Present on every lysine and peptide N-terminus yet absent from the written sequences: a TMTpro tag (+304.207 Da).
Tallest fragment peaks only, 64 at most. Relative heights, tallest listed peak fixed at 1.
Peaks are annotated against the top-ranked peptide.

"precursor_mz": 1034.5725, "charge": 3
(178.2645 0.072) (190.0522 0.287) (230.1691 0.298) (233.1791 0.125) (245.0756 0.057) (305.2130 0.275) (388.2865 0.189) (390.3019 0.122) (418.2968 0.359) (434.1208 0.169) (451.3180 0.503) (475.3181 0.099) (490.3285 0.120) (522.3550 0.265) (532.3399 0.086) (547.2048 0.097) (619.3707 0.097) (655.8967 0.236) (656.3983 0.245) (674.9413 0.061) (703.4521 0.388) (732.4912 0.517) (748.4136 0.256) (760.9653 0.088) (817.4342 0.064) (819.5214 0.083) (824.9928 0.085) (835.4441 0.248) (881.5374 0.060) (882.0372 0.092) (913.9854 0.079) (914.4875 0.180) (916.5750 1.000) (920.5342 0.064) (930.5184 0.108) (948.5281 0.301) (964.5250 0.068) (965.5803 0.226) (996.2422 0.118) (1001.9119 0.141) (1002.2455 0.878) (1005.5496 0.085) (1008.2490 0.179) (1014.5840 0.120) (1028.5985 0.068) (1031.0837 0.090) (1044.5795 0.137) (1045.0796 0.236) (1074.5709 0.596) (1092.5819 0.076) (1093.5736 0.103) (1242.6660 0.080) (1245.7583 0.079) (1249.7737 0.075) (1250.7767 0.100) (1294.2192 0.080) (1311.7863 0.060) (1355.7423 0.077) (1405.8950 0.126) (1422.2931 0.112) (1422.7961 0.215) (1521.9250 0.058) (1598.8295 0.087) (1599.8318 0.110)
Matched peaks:
451.3180: y1
522.3550: y2
732.4912: y4
819.5214: y5
916.5750: y6
674.9413: y7^2
1405.8950: y8
703.4521: y8^2
760.9653: y9^2
824.9928: y10^2
881.5374: y11^2
965.5803: y13^2
418.2968: b1
475.3181: b2
532.3399: b3
619.3707: b4
748.4136: b5
835.4441: b6
948.5281: b7
1005.5496: b8
1093.5736: b16^2
1028.5985: y15-H3PO4^2
817.4342: b6-H2O
930.5184: b7-H2O
1074.5709: b9-H3PO4
1242.6660: b11-H3PO4
1355.7423: b12-H3PO4
1598.8295: b14-H3PO4
1044.5795: b16-H3PO4^2
390.3019: a1
920.5342: a7
1001.9119: p-H3PO4^3
490.3285: int GK
305.2130: whole tag
882.0372: y11^2 iso1
1045.0796: b16-H3PO4^2 iso1
1599.8318: b14-H3PO4 iso1
Rank 1: LGGSESIGS[Phospho]PALQDGKPSPLAK (very strong, 98%)
Molecular formula: C115[13C]21H229N28[15N]6O44P
Monoisotopic mass: 3100.6991 Da
Intensity explained: 63%
Cleavages seen: 19 of 21
Measured neutral mass: 3100.696 Da
Residues whose order the peaks leave open: P10-A11, P19-L20

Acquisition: Sample conditions: fraction: 1. Enzyme used for proteolysis: trypsin. These are HCD spectra.